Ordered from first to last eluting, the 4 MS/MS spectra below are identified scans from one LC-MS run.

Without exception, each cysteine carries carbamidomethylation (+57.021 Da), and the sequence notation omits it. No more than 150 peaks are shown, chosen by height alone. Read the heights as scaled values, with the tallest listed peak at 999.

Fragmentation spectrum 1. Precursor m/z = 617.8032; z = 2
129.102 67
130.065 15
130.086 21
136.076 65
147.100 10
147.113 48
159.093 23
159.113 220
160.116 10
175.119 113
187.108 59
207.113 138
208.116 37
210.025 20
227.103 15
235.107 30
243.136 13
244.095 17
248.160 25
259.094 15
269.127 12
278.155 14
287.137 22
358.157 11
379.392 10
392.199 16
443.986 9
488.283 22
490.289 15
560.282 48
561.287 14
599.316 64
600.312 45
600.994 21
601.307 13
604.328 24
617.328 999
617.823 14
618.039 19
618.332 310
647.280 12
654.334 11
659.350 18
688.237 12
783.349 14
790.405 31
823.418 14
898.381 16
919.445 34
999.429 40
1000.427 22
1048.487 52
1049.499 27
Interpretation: SVEEWNEITK
Confidence: 0.99
Error: +3.3 ppm
Share of listed intensity explained: 22%
Backbone bonds with an ion: 7 of 9
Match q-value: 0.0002
Explained peaks: 147.113 -> y1 +K, 248.160 -> y2 +T, 490.289 -> y4 +EI, 604.328 -> y5 +N, 790.405 -> y6 +W, 919.445 -> y7 +E, 1048.487 -> y8 +E, 187.108 -> b2 +SV, 129.102 -> y1-H2O, 130.086 -> y1-NH3, 159.113 -> a2, 358.157 -> int(VEE), 159.093 -> imm W, 160.116 -> a2 M+1, 1049.499 -> y8 M+1

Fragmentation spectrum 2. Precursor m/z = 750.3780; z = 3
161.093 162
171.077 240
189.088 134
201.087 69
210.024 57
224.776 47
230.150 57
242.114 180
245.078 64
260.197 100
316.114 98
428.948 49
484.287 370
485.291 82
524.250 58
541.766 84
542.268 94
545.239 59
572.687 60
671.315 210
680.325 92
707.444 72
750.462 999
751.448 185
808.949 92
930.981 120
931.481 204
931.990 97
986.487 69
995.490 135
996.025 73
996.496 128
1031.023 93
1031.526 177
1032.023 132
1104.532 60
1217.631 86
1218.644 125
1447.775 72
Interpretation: STAEDEAVTKIEQNTKDEIK
Confidence: 0.90
Error: +2.3 ppm
Share of listed intensity explained: 46%
Backbone bonds with an ion: 6 of 19
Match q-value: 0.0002
Explained peaks: 260.197 -> y2 +IK, 1217.631 -> y10, 808.949 -> y14^2, 930.981 -> y16^2 +DE, 995.490 -> y17^2 +E, 1031.023 -> y18^2 +A, 189.088 -> b2 +ST, 986.487 -> y17-H2O^2, 171.077 -> b2-H2O, 242.114 -> b3-H2O, 161.093 -> a2, 201.087 -> int(AE), 230.150 -> int(TK), 245.078 -> int(ED), 316.114 -> int(AED), 931.481 -> y16^2 M+1, 931.990 -> y16^2 M+2, 1031.526 -> y18^2 M+1, 1032.023 -> y18^2 M+2, 1218.644 -> y10 M+1

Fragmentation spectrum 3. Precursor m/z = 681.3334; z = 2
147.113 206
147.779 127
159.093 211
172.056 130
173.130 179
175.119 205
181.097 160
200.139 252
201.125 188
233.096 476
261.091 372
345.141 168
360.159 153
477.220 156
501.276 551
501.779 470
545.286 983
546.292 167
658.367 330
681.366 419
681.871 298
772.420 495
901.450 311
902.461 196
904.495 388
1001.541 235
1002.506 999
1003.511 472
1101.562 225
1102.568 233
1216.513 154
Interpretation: EMVTENLPCLR
Confidence: 0.99
Error: +3.2 ppm
Share of listed intensity explained: 62%
Backbone bonds with an ion: 7 of 10
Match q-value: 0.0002
Explained peaks: 175.119 -> y1 +R, 545.286 -> y4 +PCL, 658.367 -> y5 +L, 772.420 -> y6 +N, 901.450 -> y7 +E, 1002.506 -> y8 +T, 1101.562 -> y9 +V, 261.091 -> b2 +EM, 360.159 -> b3 +V, 233.096 -> a2, 173.130 -> int(VT-CO), 201.125 -> int(VT), 345.141 -> int(TEN), 546.292 -> y4 M+1, 902.461 -> y7 M+1, 1003.511 -> y8 M+1, 1102.568 -> y9 M+1

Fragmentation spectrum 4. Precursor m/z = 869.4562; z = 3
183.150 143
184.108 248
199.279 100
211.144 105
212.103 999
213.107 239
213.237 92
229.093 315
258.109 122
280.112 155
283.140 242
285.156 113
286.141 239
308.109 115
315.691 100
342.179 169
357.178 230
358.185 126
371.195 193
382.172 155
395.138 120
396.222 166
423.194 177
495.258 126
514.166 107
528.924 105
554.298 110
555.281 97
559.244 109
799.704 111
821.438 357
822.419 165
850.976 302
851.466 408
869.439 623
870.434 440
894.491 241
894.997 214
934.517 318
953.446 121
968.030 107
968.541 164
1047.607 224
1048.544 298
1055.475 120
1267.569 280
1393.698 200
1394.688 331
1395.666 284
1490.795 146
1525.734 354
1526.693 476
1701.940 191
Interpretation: GINNICFSPIDTNLLLSSGKDVTK
Confidence: 0.90
Error: +1.8 ppm
Share of listed intensity explained: 22%
Backbone bonds with an ion: 8 of 23
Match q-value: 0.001
Explained peaks: 821.438 -> y8, 934.517 -> y9 +L, 1047.607 -> y10 +L, 1490.795 -> y14, 850.976 -> y16^2 +PI, 894.491 -> y17^2 +S, 968.030 -> y18^2 +F, 285.156 -> b3 +GIN, 382.172 -> b4-NH3, 495.258 -> b5-NH3, 342.179 -> int(INN), 395.138 -> int(CFS), 894.997 -> y17^2 M+1

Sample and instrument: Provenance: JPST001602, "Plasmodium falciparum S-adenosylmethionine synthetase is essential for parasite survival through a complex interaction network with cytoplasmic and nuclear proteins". Experimental condition: organism: Plasmodium falciparum; strain: NF54; extract: streptavidin pull-down of biotinylated proteins; method: nanoLC-MS/MS Orbitrap Exploris 480 DDA positive mode. Peptides were produced with trypsin as the protease. Which fragmentation method? HCD.